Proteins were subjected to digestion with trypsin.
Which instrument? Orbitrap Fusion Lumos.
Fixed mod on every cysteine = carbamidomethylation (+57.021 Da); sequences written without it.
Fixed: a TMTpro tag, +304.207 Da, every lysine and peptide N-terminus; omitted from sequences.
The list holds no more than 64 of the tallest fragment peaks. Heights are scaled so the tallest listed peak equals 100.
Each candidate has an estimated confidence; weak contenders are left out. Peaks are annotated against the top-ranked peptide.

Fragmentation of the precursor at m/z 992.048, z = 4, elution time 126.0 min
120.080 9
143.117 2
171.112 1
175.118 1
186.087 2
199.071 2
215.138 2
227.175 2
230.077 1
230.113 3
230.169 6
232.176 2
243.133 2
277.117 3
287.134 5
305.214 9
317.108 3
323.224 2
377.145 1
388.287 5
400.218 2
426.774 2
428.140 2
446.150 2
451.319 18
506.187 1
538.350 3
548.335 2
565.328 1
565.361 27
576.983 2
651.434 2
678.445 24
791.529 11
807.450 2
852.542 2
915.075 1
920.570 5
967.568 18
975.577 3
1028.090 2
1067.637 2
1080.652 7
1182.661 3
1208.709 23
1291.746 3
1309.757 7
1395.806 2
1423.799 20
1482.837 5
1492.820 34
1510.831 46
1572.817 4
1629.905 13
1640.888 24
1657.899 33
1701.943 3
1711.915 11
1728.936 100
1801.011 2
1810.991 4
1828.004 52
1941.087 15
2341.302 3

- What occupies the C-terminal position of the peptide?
  Lysine (K).

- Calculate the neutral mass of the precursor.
  That works out to 3964.163 Da: (m/z − 1.00728) × 4.

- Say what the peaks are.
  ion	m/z
y_1 +K	451.319
y_2 +N	565.361
y_3 +L	678.445
y_4 +I	791.529
y_5 +E	920.570
y_6 +F	1067.637
y_7 +D	1182.661
b_2 +KD	852.542
b_2++	426.774
b_3 +D	967.568
b_4 +L	1080.652
b_5 +Q	1208.709
b_6 +T	1309.757
b_7 +N	1423.799
b_8 +S	1510.831
b_9 +F	1657.899
b_10 +A	1728.936
b_11 +V	1828.004
b_12 +L	1941.087
y_2-NH3	548.335
b_6-H2O	1291.746
b_8-H2O	1492.820
b_10-NH3	1711.915
b_11-NH3	1810.991
a_7	1395.806
a_8	1482.837
a_9	1629.905
int(AV-CO)	143.117
int(AV)	171.112
int(QG)	186.087
int(LT)	215.138
int(LL)	227.175
int(ND)	230.077
int(QT)	230.113
int(LE)	243.133
int(FE)	277.117
int(TQG)	287.134
int(SND)	317.108
int(NDF)	377.145
int(LTQG)	400.218
int(ESND)	446.150
int(NDFE)	506.187
imm(F)	120.080
intact tag	305.214

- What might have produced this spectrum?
  KDDLQTNSFAVLLTQGLESNDFEILNK
Conf.: 0.99
Close rivals: none

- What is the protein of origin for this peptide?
  WD repeat-containing protein 43 (Wdr43, Q6ZQL4), residues 452 to 478.

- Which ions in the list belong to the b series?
  b2, b3, b4, b5, b6, b7, b8, b9, b10, b11 and b12.